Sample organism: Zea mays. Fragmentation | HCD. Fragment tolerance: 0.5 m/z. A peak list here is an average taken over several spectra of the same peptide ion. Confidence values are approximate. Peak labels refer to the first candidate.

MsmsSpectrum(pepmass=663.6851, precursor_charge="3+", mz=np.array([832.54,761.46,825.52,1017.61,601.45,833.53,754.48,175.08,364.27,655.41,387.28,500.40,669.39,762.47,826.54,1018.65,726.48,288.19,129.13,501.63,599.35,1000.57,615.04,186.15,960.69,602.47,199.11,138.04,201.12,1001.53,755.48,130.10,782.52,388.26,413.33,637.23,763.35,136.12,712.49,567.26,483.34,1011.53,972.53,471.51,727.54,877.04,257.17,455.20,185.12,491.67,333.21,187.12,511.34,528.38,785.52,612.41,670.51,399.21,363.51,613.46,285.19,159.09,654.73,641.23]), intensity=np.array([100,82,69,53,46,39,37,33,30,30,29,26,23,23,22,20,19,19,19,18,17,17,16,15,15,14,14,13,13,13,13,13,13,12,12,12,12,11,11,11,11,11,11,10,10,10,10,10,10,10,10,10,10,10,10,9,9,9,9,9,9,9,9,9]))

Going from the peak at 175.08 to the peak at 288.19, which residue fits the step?
Peak-to-peak difference 113.11; matches leucine or isoleucine (L/I), residue mass 113.08.

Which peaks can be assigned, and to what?
y1	175.08
y2	288.19
b3	364.27
y3	387.28
b8^2	413.33
y4-NH3 or a4	483.34
y4	500.40
b4	511.34
y5	601.45
y5+i	602.47
b12^2	615.04
b6	655.41
a7	726.48
b7	754.48
b7+i	755.48
y6	761.46
y6+i	762.47
b8	825.52
b8+i	826.54
y7	832.54
y7+i	833.53
y8	960.69
b9	972.53
y9-NH3	1000.57
y9-NH3+i	1001.53
b10-H2O	1011.53
y9	1017.61
y9+i	1018.65

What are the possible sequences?
* LIHFSGVAM[Oxidation]GQAC[Carbamidomethyl]TIVLR	0.99

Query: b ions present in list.
b3, b4, b6, b7, b8, b9 and b12.

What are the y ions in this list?
y1, y2, y3, y4, y5, y6, y7, y8 and y9.